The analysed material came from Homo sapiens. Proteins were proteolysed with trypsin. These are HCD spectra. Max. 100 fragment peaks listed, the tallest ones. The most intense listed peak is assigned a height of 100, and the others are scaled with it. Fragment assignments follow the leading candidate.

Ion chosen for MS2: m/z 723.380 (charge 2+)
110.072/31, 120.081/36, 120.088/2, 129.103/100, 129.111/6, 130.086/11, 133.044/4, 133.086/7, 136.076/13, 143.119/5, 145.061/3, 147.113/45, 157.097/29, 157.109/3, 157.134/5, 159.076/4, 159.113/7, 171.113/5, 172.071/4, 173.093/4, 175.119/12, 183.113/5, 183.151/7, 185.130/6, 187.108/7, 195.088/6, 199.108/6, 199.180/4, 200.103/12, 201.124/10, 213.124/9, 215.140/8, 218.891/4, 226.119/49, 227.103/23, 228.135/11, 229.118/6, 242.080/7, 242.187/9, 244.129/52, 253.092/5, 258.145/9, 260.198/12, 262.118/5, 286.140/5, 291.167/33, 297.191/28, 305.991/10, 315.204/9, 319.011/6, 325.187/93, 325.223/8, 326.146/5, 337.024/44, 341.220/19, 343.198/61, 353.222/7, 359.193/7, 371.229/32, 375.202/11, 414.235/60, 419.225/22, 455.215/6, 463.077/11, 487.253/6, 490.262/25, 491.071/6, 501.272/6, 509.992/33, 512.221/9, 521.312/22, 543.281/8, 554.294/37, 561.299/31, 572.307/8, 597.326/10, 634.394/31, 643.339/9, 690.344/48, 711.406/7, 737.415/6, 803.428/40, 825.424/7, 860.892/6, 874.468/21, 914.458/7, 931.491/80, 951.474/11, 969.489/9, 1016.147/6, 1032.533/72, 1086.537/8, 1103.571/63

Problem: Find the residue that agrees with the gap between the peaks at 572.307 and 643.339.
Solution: The step is 71.032; alanine (A) has residue mass 71.037 and matches it.

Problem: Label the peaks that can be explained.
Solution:
| m/z | ion |
|---|---|
| 129.103 | a1 |
| 325.187 | b3-H2O |
| 931.491 | y10 |
| 1032.533 | y11 |
| 1103.571 | y12 |
| 343.198 | b3 |
| 414.235 | b4 |
| 244.129 | b2 |
| 226.119 | b2-H2O |
| 690.344 | y7 |
| 147.113 | y1 |
| 803.428 | y8 |
| 554.294 | b6-H2O |
| 291.167 | y3 |
| 561.299 | y6 |
| 157.097 | b1 |
| 490.262 | y5 |
| 419.225 | y4 |
| 874.468 | y9 |
| 200.103 | AQ internal |
| 130.086 | y1-NH3 |
| 258.145 | SVA internal |
| 315.204 | a3 |
| 643.339 | b7 |
| 572.307 | b6 |
| 1086.537 | y12-NH3 |
| 159.113 | SV-CO internal |
| 914.458 | y10-NH3 |
| 187.108 | SV internal |
| 359.193 | SVAT internal |
| 185.130 | AL internal |
| 157.134 | AL-CO internal |
| 171.113 | VA internal |
| 143.119 | VA-CO internal |
| 173.093 | AT internal |
| 159.076 | TG internal |
| 145.061 | GS internal |

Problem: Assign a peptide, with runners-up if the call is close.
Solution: {"(+43.01)-ISVATGALEAAQGSK": "high, 90%"}